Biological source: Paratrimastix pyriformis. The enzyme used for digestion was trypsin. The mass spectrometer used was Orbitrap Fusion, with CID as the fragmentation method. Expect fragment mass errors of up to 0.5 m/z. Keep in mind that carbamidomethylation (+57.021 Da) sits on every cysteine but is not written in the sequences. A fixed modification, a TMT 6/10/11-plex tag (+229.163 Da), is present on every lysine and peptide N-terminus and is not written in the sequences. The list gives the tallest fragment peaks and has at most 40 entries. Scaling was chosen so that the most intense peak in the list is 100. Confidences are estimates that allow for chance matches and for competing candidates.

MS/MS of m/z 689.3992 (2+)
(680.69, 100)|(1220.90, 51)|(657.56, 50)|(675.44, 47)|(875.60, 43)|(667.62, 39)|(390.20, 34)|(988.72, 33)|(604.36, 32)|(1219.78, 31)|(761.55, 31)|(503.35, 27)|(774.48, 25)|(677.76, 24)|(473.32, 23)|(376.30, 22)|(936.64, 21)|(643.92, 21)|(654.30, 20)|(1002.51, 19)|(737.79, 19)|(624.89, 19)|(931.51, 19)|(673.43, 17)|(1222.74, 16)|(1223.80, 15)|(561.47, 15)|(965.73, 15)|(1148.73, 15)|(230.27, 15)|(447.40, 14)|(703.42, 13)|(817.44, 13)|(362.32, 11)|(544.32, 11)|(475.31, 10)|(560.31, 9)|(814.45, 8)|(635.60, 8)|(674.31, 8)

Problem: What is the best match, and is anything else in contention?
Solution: CLTVNNAK (99%)

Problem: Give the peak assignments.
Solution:
precursor-H2O++	680.69
y4+	675.44
y6+	875.60
b1+	390.20
y7+	988.72
b3+	604.36
b2+	503.35
y5+	774.48
y1+	376.30
b7+	1002.51
b6+	931.51
y3+	561.47
y2+	447.40
b4+	703.42
b5+	817.44
a1+	362.32
y3-NH3+	544.32
a2+	475.31

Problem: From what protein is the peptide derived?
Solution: 77 kDa echinoderm microtubule-associated protein (PAPYR_3191, A0ABQ8UN01), residues 127 to 134.

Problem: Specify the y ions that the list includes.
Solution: y1, y2, y3, y4, y5, y6 and y7.